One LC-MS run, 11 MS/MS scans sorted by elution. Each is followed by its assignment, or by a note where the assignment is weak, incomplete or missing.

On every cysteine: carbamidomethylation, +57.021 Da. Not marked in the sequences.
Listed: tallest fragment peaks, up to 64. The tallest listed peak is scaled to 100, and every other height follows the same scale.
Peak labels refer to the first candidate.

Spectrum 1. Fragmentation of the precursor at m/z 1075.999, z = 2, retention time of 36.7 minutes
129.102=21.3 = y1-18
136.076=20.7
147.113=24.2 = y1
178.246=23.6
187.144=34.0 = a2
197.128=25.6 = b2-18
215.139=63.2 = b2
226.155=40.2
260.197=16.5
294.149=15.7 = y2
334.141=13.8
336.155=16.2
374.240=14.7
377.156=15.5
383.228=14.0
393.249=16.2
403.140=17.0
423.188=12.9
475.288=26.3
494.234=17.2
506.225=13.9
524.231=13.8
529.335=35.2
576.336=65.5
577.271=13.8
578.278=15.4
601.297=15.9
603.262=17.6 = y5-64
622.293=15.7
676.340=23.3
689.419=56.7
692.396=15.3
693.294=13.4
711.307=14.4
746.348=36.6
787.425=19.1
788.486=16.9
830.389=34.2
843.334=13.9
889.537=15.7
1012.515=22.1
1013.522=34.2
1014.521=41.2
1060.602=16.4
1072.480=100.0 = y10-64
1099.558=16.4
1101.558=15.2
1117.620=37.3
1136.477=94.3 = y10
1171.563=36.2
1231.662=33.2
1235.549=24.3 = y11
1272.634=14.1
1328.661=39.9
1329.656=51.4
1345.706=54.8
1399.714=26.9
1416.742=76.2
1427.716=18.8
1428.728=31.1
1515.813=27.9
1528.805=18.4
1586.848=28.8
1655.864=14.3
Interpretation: TIVCNQSIVPSGDIEEDM[+15.9949]K
Reliability: good, 90%
Bond coverage: 5 of 18
Apparently also in the isolation window: LTSTYAVANNGGNTVITTNLK/2 at m/z 1076.57, with y2 at 260.197; y3 at 374.240; y4 at 475.288; y5 at 576.336; y6 at 689.419; y7 at 788.486; y8 at 889.537; y10 at 1060.602; y11 at 1117.620; y12 at 1231.662; y13 at 1345.706; y14 at 1416.742; y15 at 1515.813; y16 at 1586.848

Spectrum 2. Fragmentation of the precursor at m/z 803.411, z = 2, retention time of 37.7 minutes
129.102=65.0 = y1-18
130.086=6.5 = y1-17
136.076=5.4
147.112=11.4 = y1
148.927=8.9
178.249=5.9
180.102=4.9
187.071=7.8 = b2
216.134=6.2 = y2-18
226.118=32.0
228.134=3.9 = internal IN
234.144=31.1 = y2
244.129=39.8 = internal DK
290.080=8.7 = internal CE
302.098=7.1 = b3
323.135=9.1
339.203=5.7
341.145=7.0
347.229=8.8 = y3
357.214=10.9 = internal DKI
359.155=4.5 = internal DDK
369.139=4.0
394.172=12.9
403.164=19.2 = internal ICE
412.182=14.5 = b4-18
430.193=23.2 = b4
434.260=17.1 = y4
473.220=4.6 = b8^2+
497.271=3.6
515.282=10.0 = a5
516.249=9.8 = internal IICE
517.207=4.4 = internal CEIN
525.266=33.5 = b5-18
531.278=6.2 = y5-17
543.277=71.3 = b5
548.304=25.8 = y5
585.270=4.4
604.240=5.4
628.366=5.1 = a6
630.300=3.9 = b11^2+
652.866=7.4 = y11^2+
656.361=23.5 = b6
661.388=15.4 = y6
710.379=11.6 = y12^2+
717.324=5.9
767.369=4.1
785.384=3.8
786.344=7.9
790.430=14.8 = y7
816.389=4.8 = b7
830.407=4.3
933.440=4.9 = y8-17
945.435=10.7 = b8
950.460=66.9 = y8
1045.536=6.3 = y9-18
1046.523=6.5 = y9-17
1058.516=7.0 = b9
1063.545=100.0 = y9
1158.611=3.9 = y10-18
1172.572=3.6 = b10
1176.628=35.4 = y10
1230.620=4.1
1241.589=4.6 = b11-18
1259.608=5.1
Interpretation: ADDKIICEINSLSK
Reliability: firm, 99%
Bond coverage: 12 of 13

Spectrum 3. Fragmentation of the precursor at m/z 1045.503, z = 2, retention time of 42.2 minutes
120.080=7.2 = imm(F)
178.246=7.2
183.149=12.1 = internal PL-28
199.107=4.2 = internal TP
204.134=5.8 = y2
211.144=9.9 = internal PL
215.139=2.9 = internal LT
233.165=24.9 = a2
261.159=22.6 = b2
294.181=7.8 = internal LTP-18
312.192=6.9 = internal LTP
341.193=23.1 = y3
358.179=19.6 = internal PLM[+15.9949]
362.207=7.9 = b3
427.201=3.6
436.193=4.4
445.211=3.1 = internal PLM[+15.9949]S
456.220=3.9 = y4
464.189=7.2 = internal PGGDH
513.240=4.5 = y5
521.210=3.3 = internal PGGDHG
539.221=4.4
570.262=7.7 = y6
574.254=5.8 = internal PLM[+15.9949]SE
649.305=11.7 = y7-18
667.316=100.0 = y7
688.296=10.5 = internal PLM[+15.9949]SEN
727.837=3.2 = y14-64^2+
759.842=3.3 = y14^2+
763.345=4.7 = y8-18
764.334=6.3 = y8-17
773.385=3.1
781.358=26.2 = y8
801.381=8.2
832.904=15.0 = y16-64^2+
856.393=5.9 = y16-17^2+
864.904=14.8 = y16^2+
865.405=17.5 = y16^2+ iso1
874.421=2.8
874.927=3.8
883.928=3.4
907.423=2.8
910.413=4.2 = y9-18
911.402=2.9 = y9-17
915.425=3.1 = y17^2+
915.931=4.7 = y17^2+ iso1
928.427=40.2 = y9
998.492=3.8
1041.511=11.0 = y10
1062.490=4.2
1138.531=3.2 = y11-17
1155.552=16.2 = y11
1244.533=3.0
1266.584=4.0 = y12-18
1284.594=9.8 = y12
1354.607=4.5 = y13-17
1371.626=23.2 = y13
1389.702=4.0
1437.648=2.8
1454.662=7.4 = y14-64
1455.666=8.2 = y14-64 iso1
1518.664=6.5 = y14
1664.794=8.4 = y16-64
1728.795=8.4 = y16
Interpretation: FLTPLM[+15.9949]SENIFNPGGDHGK
Reliability: firm, 99%
Bond coverage: 15 of 18

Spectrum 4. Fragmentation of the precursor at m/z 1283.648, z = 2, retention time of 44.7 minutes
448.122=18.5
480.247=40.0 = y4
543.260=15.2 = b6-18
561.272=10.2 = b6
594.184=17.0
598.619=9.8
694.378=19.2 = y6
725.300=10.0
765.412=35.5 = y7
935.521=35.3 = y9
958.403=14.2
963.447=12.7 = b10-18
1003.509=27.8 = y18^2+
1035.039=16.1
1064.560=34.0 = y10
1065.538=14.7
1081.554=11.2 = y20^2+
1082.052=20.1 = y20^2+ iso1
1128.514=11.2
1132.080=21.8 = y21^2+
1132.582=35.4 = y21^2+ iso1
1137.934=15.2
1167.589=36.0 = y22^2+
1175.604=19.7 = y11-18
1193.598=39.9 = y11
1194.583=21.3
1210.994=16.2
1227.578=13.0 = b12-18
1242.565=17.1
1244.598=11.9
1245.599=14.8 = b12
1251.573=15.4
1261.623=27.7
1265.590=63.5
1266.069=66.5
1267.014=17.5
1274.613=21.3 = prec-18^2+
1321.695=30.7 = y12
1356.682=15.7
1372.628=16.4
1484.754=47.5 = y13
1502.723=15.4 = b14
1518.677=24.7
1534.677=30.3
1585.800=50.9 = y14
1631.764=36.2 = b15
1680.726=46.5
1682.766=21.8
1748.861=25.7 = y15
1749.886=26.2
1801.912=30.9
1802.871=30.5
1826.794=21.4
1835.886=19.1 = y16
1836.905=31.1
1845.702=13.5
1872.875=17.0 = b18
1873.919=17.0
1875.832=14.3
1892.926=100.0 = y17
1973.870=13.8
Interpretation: TMATGVIGSYTYKEEGIATIAFDK
Reliability: good, 90%
Bond coverage: 16 of 23

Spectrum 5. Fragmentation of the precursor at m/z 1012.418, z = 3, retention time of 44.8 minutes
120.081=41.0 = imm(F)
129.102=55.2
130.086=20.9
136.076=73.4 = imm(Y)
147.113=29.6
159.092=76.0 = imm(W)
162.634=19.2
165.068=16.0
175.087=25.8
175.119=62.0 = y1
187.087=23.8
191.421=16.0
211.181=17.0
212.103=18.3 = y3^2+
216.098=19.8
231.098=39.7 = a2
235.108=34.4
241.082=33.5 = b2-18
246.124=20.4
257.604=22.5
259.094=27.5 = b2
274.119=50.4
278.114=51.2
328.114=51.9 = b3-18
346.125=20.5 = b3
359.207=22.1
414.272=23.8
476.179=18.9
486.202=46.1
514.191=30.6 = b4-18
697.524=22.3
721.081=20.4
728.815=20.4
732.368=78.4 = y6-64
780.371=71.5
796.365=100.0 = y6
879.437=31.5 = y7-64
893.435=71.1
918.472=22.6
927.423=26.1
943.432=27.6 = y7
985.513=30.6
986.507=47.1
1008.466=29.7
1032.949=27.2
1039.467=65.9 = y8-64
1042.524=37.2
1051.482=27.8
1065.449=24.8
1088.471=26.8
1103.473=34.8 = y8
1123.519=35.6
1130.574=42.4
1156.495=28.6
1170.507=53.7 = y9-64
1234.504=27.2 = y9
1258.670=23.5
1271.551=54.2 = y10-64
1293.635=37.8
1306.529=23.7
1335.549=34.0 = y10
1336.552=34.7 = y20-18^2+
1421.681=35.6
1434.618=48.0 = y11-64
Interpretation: EESWEDM[+15.9949]KGDKWYTMCFPFEM[+15.9949]TR
Reliability: fair, 80%
Lower-ranked matches: EESWEDMKGDKWYTM[+15.9949]CFPFEM[+15.9949]TR - speculative, 5%
Localization is not certain.

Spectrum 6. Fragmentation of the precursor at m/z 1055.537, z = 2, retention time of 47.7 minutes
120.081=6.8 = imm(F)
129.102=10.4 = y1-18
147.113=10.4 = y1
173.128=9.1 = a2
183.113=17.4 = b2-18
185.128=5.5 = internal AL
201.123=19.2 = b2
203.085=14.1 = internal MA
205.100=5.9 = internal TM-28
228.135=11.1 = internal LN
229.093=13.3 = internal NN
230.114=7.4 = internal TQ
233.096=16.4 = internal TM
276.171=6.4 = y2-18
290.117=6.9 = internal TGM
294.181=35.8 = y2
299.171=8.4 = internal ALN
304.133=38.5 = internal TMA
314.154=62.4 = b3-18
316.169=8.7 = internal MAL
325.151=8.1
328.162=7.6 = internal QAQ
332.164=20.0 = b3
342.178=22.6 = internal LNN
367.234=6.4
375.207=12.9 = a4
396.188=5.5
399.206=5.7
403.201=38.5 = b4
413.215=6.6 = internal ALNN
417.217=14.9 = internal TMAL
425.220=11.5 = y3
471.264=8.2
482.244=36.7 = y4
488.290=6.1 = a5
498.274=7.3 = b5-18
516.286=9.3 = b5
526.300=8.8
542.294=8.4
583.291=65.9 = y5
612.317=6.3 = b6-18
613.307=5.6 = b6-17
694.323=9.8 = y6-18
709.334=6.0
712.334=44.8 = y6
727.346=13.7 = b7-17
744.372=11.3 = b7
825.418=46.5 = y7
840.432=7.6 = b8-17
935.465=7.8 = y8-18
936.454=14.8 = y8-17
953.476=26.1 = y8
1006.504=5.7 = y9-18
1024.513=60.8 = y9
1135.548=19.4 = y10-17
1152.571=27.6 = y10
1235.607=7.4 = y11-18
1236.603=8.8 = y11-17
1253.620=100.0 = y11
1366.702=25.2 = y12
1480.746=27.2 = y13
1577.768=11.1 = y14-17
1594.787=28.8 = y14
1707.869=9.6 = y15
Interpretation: VTMALNNITQAQLETGMFK
Reliability: firm, 99%
Bond coverage: 17 of 18

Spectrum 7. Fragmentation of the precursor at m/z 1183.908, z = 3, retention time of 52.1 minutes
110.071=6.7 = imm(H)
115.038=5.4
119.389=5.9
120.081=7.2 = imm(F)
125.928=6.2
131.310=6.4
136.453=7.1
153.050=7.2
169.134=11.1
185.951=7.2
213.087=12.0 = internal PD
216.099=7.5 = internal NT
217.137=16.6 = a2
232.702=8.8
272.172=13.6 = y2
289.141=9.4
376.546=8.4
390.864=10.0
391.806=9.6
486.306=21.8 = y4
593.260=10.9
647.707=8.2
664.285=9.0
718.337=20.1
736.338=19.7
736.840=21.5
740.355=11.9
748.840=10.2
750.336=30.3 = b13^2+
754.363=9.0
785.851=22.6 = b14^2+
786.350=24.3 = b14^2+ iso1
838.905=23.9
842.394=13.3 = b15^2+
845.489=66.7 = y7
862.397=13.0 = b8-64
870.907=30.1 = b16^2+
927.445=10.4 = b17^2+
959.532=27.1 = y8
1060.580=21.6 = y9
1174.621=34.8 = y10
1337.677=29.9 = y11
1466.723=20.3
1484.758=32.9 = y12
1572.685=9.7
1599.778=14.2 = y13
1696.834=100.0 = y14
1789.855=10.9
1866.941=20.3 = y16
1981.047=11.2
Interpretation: LMGM[+15.9949]GIFCHELGHALGLPDFYNTNPYVTLPR
Reliability: tentative, 50%
Lower-ranked matches: LM[+15.9949]GMGIFCHELGHALGLPDFYNTNPYVTLPR - tentative, 40%
Localization is not certain.

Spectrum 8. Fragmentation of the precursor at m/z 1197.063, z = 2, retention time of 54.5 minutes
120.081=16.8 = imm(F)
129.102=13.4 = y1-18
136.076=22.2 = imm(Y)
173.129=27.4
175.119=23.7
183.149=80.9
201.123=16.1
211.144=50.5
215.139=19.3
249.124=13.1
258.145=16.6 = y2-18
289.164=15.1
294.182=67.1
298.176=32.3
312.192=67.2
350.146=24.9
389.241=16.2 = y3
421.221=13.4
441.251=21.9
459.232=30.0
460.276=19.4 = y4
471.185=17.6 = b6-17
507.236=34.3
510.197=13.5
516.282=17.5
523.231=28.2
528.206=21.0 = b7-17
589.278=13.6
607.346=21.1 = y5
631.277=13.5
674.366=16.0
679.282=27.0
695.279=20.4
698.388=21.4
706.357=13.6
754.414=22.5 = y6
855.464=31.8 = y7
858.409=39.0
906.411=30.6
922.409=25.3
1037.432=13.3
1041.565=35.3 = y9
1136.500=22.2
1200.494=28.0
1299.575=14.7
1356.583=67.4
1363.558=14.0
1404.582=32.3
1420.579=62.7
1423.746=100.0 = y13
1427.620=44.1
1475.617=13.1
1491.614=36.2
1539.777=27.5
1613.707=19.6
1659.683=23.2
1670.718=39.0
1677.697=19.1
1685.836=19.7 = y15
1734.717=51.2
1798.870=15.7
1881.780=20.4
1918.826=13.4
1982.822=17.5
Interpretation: STGANGGYFDPEGVSVTFFALEK
Reliability: good, 90%
Bond coverage: 8 of 22

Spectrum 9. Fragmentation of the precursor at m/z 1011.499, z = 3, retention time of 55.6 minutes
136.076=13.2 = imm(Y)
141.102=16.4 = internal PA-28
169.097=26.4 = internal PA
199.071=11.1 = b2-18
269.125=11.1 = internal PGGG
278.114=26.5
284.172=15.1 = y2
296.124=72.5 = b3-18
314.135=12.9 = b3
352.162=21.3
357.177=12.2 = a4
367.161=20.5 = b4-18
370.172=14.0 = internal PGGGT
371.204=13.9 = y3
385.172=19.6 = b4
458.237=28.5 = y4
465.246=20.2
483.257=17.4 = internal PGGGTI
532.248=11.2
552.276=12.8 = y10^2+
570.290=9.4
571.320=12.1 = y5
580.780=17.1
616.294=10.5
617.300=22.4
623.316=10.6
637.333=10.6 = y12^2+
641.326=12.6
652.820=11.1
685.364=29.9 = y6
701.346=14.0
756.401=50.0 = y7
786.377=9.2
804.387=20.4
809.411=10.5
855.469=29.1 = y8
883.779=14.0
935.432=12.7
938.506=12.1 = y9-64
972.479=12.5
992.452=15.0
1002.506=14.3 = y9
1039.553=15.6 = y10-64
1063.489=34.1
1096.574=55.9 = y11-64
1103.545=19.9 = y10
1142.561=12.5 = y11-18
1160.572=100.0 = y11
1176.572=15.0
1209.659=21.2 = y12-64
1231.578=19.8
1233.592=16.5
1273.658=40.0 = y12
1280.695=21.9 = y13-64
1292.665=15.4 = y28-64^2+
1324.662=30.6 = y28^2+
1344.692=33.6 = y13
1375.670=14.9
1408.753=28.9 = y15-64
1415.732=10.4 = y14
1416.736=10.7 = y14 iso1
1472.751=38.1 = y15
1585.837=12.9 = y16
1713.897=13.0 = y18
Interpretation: ESPAPGGGTISAYMGALGAALGTM[+15.9949]VANLSSHK
Reliability: firm, 99%
Bond coverage: 18 of 31

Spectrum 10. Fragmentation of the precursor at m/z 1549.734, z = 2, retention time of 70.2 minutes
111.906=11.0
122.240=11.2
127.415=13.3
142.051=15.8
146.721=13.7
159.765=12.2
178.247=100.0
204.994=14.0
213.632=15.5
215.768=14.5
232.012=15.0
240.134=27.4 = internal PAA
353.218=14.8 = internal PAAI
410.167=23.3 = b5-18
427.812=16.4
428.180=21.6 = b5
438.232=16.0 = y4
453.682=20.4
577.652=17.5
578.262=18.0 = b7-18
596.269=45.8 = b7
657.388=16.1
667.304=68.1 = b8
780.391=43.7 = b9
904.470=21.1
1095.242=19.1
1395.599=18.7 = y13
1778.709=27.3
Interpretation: [-17.0265]-QAGTSPAAILSVLQGYYGGMYSSNFNAYGK
Reliability: tentative, 60%

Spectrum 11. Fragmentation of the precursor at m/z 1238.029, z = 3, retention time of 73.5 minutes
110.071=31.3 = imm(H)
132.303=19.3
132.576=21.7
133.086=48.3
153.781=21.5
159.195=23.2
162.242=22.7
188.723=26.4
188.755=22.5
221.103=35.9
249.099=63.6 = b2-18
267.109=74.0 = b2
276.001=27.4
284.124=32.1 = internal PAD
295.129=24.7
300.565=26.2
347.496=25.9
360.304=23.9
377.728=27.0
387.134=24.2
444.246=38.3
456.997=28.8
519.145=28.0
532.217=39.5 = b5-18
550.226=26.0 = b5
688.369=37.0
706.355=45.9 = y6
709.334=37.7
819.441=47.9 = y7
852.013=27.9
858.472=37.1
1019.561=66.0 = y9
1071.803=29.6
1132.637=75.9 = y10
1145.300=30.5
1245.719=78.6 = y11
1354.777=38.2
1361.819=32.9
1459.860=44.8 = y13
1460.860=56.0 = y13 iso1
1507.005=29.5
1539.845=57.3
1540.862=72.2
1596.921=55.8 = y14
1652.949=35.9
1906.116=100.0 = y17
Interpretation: EHPADVWGTIFKGGIVVPVIHTLLLTVLAMSIER
Reliability: good, 90%
Bond coverage: 10 of 33

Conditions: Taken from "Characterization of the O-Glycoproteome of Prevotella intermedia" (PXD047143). The sample was sourced from Prevotella intermedia ATCC 25611 = DSM 20706. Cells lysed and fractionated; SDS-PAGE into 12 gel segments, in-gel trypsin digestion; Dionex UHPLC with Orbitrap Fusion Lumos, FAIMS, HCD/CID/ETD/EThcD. The sample: strain: ATCC 25611. Digestion protease: trypsin. Measured on Orbitrap Fusion Lumos.